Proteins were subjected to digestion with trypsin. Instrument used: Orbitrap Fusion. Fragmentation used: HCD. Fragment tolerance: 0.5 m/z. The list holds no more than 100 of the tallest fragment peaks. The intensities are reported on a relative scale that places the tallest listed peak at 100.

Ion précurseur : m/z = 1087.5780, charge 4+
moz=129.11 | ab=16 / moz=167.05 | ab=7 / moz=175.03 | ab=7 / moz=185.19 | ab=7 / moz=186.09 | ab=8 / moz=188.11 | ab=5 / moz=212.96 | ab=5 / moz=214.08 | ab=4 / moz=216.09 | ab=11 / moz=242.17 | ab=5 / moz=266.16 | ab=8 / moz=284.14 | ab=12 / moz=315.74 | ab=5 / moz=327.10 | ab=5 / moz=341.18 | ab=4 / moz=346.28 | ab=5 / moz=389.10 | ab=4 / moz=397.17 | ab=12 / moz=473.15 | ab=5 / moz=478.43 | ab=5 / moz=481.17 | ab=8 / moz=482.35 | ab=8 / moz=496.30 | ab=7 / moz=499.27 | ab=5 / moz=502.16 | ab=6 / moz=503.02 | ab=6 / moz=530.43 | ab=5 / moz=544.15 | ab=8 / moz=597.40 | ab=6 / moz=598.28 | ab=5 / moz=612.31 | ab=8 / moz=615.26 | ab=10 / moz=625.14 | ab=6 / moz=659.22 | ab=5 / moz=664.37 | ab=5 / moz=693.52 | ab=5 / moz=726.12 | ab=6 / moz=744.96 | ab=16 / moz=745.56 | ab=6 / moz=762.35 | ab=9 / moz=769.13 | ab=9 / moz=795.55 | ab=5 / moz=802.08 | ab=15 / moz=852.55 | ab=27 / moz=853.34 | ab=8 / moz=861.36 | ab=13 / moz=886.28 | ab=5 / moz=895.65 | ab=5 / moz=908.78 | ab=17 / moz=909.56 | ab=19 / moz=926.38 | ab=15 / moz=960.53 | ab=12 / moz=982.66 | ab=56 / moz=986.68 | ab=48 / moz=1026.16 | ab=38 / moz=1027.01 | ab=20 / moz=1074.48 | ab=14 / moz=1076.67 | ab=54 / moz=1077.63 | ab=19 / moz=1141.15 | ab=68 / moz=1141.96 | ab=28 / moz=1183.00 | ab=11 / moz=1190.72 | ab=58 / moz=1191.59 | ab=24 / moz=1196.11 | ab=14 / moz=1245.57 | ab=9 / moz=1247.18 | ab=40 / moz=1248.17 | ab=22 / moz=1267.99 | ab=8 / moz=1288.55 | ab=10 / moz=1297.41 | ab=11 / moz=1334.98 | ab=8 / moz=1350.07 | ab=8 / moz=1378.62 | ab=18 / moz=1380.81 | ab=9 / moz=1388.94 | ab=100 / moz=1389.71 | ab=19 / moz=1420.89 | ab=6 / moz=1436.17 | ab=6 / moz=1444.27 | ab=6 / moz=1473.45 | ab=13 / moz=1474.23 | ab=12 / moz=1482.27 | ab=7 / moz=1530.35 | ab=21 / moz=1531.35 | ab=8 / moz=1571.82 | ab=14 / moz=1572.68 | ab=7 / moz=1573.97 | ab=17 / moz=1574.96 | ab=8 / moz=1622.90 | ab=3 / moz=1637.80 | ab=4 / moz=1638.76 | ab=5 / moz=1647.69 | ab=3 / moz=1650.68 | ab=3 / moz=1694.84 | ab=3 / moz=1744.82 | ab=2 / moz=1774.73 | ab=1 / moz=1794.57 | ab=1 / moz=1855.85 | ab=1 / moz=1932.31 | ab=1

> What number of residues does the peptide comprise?
Residue count: 40.

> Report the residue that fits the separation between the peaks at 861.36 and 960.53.
Here the gap is 99.17, a match for valine (V) with its residue mass of 99.07.

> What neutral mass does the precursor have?
The value is 4346.283 Da, the product of (m/z − 1.00728) and 4.

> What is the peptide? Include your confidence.
NTEQAAFVVLKSPSVPSVLVETSFITNPEEERLLGTAAFR
Probability correct: 0.99

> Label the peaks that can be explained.
y1: 175.03
a2: 188.11
b2: 216.09
b3-H2O: 327.10
b4: 473.15
b5: 544.15
b6-H2O: 597.40
b6: 615.26
b13(2+): 693.52
y13(2+): 744.96
b7: 762.35
y14(2+): 802.08
y15(2+): 852.55
b8: 861.36
y25(3+): 926.38
b9: 960.53
y17(2+): 982.66
y9-H2O: 986.68
y18(2+): 1026.16
y19(2+): 1076.67
y20(2+): 1141.15
y21(2+): 1190.72
y33(3+): 1196.11
y11-NH3: 1245.57
y22(2+): 1247.18
b12: 1288.55
y25(2+): 1388.94
y28(2+): 1530.35
b15: 1571.82
b15 M+1: 1572.68
y29(2+): 1573.97
y30(2+): 1637.80

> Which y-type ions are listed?
y1, y13, y14, y15, y17, y18, y19, y20, y21, y22, y25, y28, y29, y30 and y33.